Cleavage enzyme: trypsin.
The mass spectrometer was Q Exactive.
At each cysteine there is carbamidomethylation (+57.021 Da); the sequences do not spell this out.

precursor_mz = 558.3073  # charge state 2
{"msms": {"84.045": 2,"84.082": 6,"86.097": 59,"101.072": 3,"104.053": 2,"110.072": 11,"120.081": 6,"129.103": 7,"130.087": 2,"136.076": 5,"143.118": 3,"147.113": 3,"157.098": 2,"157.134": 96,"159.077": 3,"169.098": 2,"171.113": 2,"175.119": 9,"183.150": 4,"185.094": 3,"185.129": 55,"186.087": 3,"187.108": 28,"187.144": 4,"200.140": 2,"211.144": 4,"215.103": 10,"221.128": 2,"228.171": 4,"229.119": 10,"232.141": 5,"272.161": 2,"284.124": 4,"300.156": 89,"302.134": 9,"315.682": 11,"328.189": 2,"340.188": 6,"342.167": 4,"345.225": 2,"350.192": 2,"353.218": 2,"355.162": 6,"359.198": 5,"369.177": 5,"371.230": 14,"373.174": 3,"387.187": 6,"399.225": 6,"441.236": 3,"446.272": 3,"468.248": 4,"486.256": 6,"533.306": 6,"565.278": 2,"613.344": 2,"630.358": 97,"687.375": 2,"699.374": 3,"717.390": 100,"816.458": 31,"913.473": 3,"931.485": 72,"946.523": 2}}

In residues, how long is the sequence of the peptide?
11 residues.

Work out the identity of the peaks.
  175.119 y1
  232.141 y2
  345.225 y3
  446.272 y4
  533.306 y5
  630.358 y6
  315.682 y6++
  717.390 y7
  359.198 y7++
  816.458 y8
  931.485 y9
  185.129 b2
  300.156 b3
  399.225 b4
  486.256 b5
  699.374 y7-H2O
  350.192 y7-H2O++
  913.473 y9-H2O
  468.248 b5-H2O
  157.134 a2
  272.161 a3
  371.230 a4
  143.118 int IG-CO
  157.098 int SP-CO
  169.098 int VS-H2O
  171.113 int IG
  185.094 int SP
  187.108 int VS
  215.103 int DV
  229.119 int LD
  284.124 int DVS-H2O
  302.134 int DVS
  328.189 int LDV
  373.174 int SPST
  86.097 L/I immonium

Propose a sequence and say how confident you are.
ALDVSPSTIGR, near certain

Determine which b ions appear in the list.
b2, b3, b4 and b5.